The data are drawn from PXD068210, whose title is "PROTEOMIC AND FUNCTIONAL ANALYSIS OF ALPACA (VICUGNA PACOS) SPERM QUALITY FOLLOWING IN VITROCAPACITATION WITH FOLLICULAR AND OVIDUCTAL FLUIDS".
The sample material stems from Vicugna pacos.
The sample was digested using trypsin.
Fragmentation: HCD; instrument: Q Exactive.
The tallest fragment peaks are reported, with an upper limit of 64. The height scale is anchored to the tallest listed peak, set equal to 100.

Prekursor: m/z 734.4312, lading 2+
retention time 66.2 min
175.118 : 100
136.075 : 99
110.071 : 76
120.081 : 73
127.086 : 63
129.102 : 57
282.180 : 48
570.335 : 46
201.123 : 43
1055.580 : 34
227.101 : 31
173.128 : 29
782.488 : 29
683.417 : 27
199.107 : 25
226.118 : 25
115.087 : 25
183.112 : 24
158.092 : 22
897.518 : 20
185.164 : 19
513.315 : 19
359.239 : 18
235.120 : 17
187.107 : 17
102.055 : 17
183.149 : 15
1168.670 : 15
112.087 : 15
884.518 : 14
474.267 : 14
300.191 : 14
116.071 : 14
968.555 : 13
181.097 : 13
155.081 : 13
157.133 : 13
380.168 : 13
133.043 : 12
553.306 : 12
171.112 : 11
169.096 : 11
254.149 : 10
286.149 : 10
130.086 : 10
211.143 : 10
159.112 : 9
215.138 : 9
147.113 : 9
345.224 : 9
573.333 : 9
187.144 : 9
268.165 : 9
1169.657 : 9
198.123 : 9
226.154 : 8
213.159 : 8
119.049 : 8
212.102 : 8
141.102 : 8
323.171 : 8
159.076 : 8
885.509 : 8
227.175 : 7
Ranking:
1. LSVLSADVLGPLQR (secure, 99%)
Mods: none | Formula: C65H114N18O20 | Calculated monoisotopic mass: 1466.8457 Da | Mass error: +1.5 ppm | Matched intensity: 38% | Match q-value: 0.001 | Protein: Insulin-like growth factor-binding protein complex acid labile subunit (IGFALS, A0ABM5BQ20) | Species: Vicugna pacos | Observed mass: 1466.848 Da
Interpreted peaks:
175.118 : 100 y1
136.075 : 99 ?
110.071 : 76 ?
120.081 : 73 ?
127.086 : 63 ?
129.102 : 57 ?
282.180 : 48 b3-H2O
570.335 : 46 y5
201.123 : 43 b2
1055.580 : 34 y10
227.101 : 31 ?
173.128 : 29 a2
782.488 : 29 y7
683.417 : 27 y6
199.107 : 25 ?
226.118 : 25 ?
115.087 : 25 ?
183.112 : 24 b2-H2O
158.092 : 22 y1-NH3
897.518 : 20 y8
185.164 : 19 ?
513.315 : 19 y4
359.239 : 18 ?
235.120 : 17 ?
187.107 : 17 ?
102.055 : 17 ?
183.149 : 15 ?
1168.670 : 15 y11
112.087 : 15 imm(R-NH3)
884.518 : 14 ?
474.267 : 14 ?
300.191 : 14 b3
116.071 : 14 ?
968.555 : 13 y9
181.097 : 13 ?
155.081 : 13 ?
157.133 : 13 ?
380.168 : 13 ?
133.043 : 12 ?
553.306 : 12 y5-NH3
171.112 : 11 ?
169.096 : 11 ?
254.149 : 10 ?
286.149 : 10 y2-NH3
130.086 : 10 ?
211.143 : 10 ?
159.112 : 9 ?
215.138 : 9 ?
147.113 : 9 ?
345.224 : 9 ?
573.333 : 9 ?
187.144 : 9 ?
268.165 : 9 int(LGP)
1169.657 : 9 ?
198.123 : 9 ?
226.154 : 8 ?
213.159 : 8 ?
119.049 : 8 ?
212.102 : 8 ?
141.102 : 8 ?
323.171 : 8 ?
159.076 : 8 ?
885.509 : 8 ?
227.175 : 7 ?